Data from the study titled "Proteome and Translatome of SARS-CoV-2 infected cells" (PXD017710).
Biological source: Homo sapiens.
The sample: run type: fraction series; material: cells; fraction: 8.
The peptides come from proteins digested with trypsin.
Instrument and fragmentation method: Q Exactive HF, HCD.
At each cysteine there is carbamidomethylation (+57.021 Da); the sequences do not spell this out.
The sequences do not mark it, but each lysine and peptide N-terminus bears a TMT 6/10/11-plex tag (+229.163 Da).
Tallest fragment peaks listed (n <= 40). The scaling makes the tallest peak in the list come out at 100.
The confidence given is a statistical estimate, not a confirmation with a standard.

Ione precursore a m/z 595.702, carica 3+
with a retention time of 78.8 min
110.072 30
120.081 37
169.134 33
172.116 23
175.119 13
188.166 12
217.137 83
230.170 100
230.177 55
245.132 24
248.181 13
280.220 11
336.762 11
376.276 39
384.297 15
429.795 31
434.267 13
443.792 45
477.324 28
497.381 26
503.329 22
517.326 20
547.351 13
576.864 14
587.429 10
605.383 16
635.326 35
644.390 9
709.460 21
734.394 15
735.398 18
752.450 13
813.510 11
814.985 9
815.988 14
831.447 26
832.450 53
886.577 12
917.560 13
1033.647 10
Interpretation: KLGEFFQTK (near certain)
Elemental formula: C76[13C]12H140N15[15N]3O20
Backbone bonds with an ion: 6 of 8
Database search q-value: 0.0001
Taxon: Homo sapiens
Observed mass: 1784.084 Da
Order not shown by the fragments: L2-E4
What each peak is: 376.276 is y1 | 477.324 is y2 | 605.383 is y3 | 752.450 is y4 | 587.429 is b1 | 886.577 is b4 | 443.792 is b4^2+ | 1033.647 is b5 | 517.326 is b5^2+ | 120.081 is imm. F | 230.170 is tag ion